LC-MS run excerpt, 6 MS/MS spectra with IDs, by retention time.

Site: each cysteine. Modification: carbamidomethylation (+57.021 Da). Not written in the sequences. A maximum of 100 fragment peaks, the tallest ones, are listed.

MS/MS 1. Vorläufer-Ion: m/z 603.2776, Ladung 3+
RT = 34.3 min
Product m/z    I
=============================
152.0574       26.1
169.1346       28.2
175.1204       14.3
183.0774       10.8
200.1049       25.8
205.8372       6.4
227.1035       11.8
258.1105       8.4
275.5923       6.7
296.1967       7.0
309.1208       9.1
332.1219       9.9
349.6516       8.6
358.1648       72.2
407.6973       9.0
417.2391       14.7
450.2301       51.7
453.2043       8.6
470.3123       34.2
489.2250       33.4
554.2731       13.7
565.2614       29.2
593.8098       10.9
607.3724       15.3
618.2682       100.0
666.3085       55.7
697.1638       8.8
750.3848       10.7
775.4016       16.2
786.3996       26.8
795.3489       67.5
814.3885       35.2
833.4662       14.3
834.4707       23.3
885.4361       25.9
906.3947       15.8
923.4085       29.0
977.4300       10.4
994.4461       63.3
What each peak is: y1 +R = 175.1204, y4 +STS = 450.2301, y5 +D = 565.2614, y6 +T = 666.3085, y7 +E = 795.3489, y8 +Q = 923.4085, y9 +A = 994.4461, y15^3 = 554.2731, b4 = 489.2250, b5 +E = 618.2682, b6^2 +P = 358.1648, b7 +V = 814.3885, b7^2 = 407.6973, b8 +A = 885.4361, y8-H2O^2 = 453.2043, y9-NH3 = 977.4300, b6-NH3^2 = 349.6516, a7 = 786.3996, int. AQ = 200.1049, int. EP = 227.1035
Hits:
1. M(+15.99)RGQEPVAQETDSTSR | 0.99
Matched intensity: 71%
Bonds covered: 11 of 15
Residues whose order the peaks leave open: R2-Q4, S13-S15
Further peaks fit a co-eluting peptide: EAGNPEHPVVR (2+), giving b3 = 258.1105, y4 = 470.3123, y5 = 607.3724, y7 = 833.4662

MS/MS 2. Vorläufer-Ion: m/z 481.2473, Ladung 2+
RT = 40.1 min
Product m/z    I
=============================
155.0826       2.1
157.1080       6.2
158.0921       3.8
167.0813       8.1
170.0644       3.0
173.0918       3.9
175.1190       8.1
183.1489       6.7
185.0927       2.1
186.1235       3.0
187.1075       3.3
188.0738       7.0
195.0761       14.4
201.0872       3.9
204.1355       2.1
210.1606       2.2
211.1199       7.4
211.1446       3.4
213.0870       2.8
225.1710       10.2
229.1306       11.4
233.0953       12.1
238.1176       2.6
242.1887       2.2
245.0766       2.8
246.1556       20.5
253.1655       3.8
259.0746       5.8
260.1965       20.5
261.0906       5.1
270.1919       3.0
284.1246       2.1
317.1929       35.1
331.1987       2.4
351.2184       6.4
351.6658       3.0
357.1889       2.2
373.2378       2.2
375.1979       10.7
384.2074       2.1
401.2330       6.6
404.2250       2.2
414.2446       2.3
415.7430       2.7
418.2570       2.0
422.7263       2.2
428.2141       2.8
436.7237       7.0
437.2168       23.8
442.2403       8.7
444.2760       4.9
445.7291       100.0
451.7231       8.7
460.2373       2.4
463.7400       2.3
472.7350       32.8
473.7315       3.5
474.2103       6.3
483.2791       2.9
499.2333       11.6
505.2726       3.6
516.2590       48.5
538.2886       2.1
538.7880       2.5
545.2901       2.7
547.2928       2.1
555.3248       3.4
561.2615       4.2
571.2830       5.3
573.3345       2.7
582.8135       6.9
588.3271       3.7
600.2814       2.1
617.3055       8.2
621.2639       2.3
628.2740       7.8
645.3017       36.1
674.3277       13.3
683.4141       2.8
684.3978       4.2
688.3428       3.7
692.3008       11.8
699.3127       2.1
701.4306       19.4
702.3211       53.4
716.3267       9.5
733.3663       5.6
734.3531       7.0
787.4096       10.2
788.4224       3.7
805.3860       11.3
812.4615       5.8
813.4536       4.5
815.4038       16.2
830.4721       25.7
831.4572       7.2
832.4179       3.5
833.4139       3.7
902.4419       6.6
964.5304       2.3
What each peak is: y2 +RA = 246.1556, y3 +A = 317.1929, y5 +DE = 561.2615, y6 +M = 692.3008, y7 +L = 805.3860, b2 +RL = 270.1919, b3 +M = 401.2330, b4 +D = 516.2590, b5 +E = 645.3017, b7^2 +AR = 436.7237, y2-NH3 = 229.1306, b2-NH3 = 253.1655, b3-NH3 = 384.2074, b4-NH3 = 499.2333, b5-NH3 = 628.2740, b6-NH3 = 699.3127, b7-NH3^2 = 428.2141, a3 = 373.2378, a5 = 617.3055, precursor-NH3^2 = 472.7350, int. EAR = 357.1889
Hits:
1. RLMDEARA | 0.99
Matched intensity: 31%
Bonds covered: 7 of 7
Residues whose order the peaks leave open: none
Further peaks fit a co-eluting peptide: MEGRVELK (2+), giving y2 = 260.1965, b2 = 261.0906, b4 = 474.2103, y6 = 701.4306, b6 = 702.3211, b7 = 815.4038, y7 = 830.4721

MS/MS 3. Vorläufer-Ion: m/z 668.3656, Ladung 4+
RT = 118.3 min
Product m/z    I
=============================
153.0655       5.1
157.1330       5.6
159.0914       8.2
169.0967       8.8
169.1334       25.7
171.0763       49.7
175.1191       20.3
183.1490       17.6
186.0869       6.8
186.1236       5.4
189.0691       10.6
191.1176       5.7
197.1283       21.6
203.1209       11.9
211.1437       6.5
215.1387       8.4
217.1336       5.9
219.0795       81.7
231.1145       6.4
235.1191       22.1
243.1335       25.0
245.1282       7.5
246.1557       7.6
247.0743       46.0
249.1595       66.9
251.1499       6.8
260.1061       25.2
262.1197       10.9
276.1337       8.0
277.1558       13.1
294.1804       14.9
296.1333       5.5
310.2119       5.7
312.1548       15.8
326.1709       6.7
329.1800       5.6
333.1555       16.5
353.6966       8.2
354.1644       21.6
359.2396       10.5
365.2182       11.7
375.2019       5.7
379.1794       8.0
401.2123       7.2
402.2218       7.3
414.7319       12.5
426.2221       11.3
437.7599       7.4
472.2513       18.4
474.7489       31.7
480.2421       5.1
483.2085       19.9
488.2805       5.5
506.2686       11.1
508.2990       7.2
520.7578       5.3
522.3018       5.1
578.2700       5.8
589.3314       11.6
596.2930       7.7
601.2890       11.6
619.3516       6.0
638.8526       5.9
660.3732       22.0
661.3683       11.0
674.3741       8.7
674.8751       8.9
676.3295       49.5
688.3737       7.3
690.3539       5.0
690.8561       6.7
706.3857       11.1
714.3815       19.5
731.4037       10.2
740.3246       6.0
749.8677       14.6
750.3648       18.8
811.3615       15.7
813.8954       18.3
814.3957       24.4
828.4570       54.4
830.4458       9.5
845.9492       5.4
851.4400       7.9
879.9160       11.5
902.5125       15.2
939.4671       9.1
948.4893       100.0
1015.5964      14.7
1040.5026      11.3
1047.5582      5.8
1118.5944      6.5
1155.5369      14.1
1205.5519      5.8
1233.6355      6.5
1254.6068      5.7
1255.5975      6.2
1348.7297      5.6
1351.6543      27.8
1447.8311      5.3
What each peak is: y1 +R = 175.1191, y3 +PE = 401.2123, y4 +A = 472.2513, y5 +E = 601.2890, y6 +L = 714.3815, y7 +H = 851.4400, y7^2 = 426.2221, y8 +P = 948.4893, y8^2 = 474.7489, y9 +V = 1047.5582, y10 +A = 1118.5944, y12^2 +FN = 690.3539, b2 +LY = 277.1558, a2 = 249.1595, int. GTH = 296.1333, int. PVL = 310.2119, int. FNA = 333.1555, int. LFN = 375.2019, int. PIGTH = 506.2686, int. PIGTHL = 619.3516, y12^2+i = 690.8561
Hits:
1. LYPIGTHLSPVLFNAVPHLEAPER | 0.90
Matched intensity: 26%
Bonds covered: 11 of 23
Residues whose order the peaks leave open: L1-Y2, P3-L12, F13-N14, P22-E23

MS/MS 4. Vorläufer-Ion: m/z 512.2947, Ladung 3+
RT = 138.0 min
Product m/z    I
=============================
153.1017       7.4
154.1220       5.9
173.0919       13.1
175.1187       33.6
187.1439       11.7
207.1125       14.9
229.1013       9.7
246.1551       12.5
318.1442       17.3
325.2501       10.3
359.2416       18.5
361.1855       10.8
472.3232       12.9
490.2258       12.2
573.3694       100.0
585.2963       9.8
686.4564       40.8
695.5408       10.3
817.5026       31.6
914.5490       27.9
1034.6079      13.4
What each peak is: y1 +R = 175.1187, y2 +A = 246.1551, y3 +L = 359.2416, y4 +L = 472.3232, y5 +T = 573.3694, y6 +I = 686.4564, y7 +M = 817.5026, y8 +P = 914.5490, b2 +TA = 173.0919, b5-H2O = 490.2258, int. PM = 229.1013
Hits:
1. TASFTLPMITLLAR | 0.99
Matched intensity: 74%
Bonds covered: 9 of 13
Residues whose order the peaks leave open: T1-A2, S3-L6

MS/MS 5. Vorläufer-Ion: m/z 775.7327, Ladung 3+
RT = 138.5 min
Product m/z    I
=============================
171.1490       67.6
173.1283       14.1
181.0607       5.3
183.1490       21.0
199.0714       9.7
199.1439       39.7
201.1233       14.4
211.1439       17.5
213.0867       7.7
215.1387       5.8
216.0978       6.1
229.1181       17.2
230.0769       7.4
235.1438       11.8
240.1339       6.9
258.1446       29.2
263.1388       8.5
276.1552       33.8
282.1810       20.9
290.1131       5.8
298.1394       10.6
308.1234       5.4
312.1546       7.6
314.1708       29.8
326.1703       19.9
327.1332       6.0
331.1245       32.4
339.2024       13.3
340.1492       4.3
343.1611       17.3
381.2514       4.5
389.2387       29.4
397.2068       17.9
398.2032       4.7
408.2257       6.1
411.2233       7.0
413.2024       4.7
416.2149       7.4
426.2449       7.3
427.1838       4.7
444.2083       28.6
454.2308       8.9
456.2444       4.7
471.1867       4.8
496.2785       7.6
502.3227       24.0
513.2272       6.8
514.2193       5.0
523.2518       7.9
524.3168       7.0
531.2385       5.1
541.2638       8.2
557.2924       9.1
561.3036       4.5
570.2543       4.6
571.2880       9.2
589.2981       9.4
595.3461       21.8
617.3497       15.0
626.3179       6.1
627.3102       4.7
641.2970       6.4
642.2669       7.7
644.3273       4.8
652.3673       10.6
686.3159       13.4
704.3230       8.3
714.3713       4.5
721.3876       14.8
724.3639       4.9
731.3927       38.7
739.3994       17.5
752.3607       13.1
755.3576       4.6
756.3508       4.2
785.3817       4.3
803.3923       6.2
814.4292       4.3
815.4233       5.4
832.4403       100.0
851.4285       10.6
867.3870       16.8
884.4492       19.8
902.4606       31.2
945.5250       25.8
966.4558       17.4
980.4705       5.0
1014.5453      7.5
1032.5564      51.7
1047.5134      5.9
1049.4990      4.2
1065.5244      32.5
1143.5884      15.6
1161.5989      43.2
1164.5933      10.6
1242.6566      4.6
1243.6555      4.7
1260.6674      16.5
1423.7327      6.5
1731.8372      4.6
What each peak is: y2 +EK = 276.1552, y3 +I = 389.2387, y4 +L = 502.3227, y5 +D = 617.3497, y6 +N = 731.3927, y7 +T = 832.4403, y8 +L = 945.5250, y9 +S = 1032.5564, y10 +E = 1161.5989, y11 +V = 1260.6674, y12 +Y = 1423.7327, b2 +VV = 199.1439, b3 +D = 314.1708, b4 +P = 411.2233, b6 +LA = 595.3461, b7 +G = 652.3673, b8 +S = 739.3994, b9 +Y = 902.4606, b10 +Y = 1065.5244, b11 +V = 1164.5933, y2-H2O = 258.1446, y6-NH3 = 714.3713, y7-H2O = 814.4292, y9-H2O = 1014.5453, y10-H2O = 1143.5884, y11-H2O = 1242.6566, y13-NH3^2 = 785.3817, b8-H2O = 721.3876, b9-H2O = 884.4492, b10-H2O = 1047.5134, a2 = 171.1490, int. SL-CO = 173.1283, int. PL-CO = 183.1490, int. SL = 201.1233, int. PL = 211.1439, int. DP = 213.0867, int. LT = 215.1387, int. TN = 216.0978, int. VE = 229.1181, int. ND = 230.0769, int. YV-CO = 235.1438, int. YV = 263.1388, int. PLA = 282.1810, int. GSY-H2O = 290.1131, int. GSY = 308.1234, int. VDP = 312.1546, int. DPL = 326.1703, int. YY = 327.1332, int. TND = 331.1245, int. PLAG = 339.2024, int. NDL = 343.1611, int. DPLA = 397.2068, int. SLTN = 416.2149, int. LTND = 444.2083, int. NDLI = 456.2444, int. GSYY = 471.1867, int. PLAGSY = 589.2981, y11-H2O+i = 1243.6555
Hits:
1. VVDPLAGSYYVESLTNDLIEK | 0.99
Matched intensity: 79%
Bonds covered: 17 of 20
Residues whose order the peaks leave open: L5-A6, E20-K21

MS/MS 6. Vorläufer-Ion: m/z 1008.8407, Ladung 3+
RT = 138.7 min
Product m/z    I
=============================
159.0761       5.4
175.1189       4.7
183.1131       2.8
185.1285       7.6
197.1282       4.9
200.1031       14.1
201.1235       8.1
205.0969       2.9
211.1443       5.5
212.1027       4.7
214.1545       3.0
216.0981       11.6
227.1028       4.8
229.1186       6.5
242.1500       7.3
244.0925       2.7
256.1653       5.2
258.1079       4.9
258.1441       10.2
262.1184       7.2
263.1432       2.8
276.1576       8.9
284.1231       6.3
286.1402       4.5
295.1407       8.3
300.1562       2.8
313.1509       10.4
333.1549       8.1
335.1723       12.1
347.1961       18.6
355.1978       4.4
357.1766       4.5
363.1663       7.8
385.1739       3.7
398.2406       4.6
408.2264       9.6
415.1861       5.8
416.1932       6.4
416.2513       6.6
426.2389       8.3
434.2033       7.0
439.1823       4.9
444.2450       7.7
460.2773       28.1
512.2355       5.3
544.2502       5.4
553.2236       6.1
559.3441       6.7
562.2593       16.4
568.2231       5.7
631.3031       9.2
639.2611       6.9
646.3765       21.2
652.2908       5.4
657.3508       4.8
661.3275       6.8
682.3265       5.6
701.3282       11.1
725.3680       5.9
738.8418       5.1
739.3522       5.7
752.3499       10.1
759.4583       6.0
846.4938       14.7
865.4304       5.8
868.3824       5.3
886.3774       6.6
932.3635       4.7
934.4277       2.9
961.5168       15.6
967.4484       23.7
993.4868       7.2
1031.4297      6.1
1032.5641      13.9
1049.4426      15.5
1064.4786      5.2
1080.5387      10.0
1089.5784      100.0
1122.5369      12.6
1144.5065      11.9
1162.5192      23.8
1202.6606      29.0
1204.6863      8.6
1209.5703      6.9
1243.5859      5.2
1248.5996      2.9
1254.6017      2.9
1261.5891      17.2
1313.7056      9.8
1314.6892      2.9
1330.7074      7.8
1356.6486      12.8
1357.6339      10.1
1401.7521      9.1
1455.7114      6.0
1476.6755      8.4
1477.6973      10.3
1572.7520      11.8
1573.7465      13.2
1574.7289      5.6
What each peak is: y2 +EK = 276.1576, y3 +A = 347.1961, y4 +L = 460.2773, y5 +V = 559.3441, y6 +S = 646.3765, y7 +L = 759.4583, y8 +S = 846.4938, y9 +D = 961.5168, y10 +A = 1032.5641, y11 +G = 1089.5784, y12 +I = 1202.6606, y13 +Q = 1330.7074, y14 +A = 1401.7521, b2 +VE = 229.1186, b3 +G = 286.1402, b5 +PE = 512.2355, b9 = 886.3774, b10 +Y = 1049.4426, b11 +L = 1162.5192, b12 +V = 1261.5891, b15 +TGG = 1476.6755, y13-NH3 = 1313.7056, y13-NH3^2 = 657.3508, b7-H2O = 652.2908, b10-H2O = 1031.4297, b11-H2O = 1144.5065, b12-H2O = 1243.5859, a2 = 201.1235, a3 = 258.1441, int. GT = 159.0761, int. LA = 185.1285, int. AQ = 200.1031, int. GF = 205.0969, int. QI-CO = 214.1545, int. TGG = 216.0981, int. PE = 227.1028, int. QI = 242.1500, int. GAD = 244.0925, int. GGF = 262.1184, int. EGP = 284.1231, int. GGFA = 333.1549, int. IGAD = 357.1766, int. TGGF = 363.1663, int. PEGT = 385.1739
Hits:
1. VEGPEGTSEYLVTGGFAQIGADSLSVLAEK | 0.99
Matched intensity: 56%
Bonds covered: 21 of 29
Residues whose order the peaks leave open: V1-E2, P4-E5, G6-E9, T13-G15, E29-K30

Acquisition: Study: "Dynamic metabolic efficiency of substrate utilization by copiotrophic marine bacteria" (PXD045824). Species in the dataset: Alteromonas macleodii and Ruegeria pomeroyi DSS-3. Experimental condition: strain: DSS-3; material: cells; medium: acetate. Peptides were generated by digestion with trypsin. Instrument | Orbitrap Fusion.